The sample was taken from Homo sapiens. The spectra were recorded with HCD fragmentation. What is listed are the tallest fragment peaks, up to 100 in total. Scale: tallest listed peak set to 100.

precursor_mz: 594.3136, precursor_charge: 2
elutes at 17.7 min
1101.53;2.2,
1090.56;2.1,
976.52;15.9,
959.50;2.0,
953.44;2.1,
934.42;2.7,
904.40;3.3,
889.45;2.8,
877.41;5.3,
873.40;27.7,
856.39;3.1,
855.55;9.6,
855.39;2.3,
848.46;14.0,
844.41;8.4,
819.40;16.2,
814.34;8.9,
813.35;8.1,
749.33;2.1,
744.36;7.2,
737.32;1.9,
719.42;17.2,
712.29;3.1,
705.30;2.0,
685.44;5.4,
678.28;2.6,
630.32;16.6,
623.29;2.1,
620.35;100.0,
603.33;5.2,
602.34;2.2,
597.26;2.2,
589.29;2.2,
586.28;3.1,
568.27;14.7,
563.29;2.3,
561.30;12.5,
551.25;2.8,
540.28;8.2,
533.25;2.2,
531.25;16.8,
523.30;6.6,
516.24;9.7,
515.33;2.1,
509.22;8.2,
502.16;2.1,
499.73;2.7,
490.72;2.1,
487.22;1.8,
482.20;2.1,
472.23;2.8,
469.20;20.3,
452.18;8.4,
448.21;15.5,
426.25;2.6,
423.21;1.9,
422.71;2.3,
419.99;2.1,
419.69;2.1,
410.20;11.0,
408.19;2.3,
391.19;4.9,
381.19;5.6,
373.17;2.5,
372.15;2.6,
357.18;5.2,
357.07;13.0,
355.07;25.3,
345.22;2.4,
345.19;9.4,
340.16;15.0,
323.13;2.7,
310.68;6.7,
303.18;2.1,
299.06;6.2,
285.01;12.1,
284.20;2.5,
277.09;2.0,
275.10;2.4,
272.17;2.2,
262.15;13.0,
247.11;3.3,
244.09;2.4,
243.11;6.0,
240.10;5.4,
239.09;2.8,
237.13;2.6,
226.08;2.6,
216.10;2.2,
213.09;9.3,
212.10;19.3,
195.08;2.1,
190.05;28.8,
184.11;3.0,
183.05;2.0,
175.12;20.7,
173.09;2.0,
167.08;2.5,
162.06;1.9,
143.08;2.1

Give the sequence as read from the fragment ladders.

Precursor m/z = 594.3136, charge = 2+, neutral mass = 1186.613 Da.

y series, reading in from the C-terminus, initial value water plus a proton (19.018):
y1 175.12: +156.10 = R
y2 272.17: +97.05 = P
y4 426.25: +154.08 = maybe G + P; order not shown
y5 523.30: +97.05 = P
y6 620.35: +97.05 = P
y7 719.42: +99.07 = V
y8 848.46: +129.04 = E
y9 976.52: +128.06 = Q
y10 1090.56: +114.04 = N
End of the y ladder to MH+: 97.06 = P

b series, N-terminal end first, starting from the mass of a proton (1.007):
b2 212.10: +211.09 = maybe N + P; order not shown
b3 340.16: +128.06 = Q
b4 469.20: +129.04 = E
b5 568.27: +99.07 = V
b ion 819.40: +251.13 = a stretch of undetermined residues
Interval from the last b ion to the full peptide (MH+ less H2O): 350.21 = a stretch of undetermined residues

The complement of y 426.25 lies 57.02 from b 819.40: G
The complement of y 272.17 lies 97.06 from b 819.40: P

The matched sequence, PNQEVPPGPPR, has a theoretical mass of 1186.609 Da.

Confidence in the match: secure
Assignments: 175.12 y1; 272.17 y2; 426.25 y4; 523.30 y5; 262.15 y5++; 620.35 y6; 310.68 y6++; 719.42 y7; 848.46 y8; 976.52 y9; 1090.56 y10; 212.10 b2; 340.16 b3; 469.20 b4; 568.27 b5; 819.40 b8; 603.33 y6-NH3; 959.50 y9-NH3; 195.08 b2-NH3; 323.13 b3-NH3; 452.18 b4-NH3; 551.25 b5-NH3; 744.36 b7-H2O; 184.11 a2; 540.28 a5; 243.11 int(NQ); 357.18 int(QEV); 372.15 int(NQE)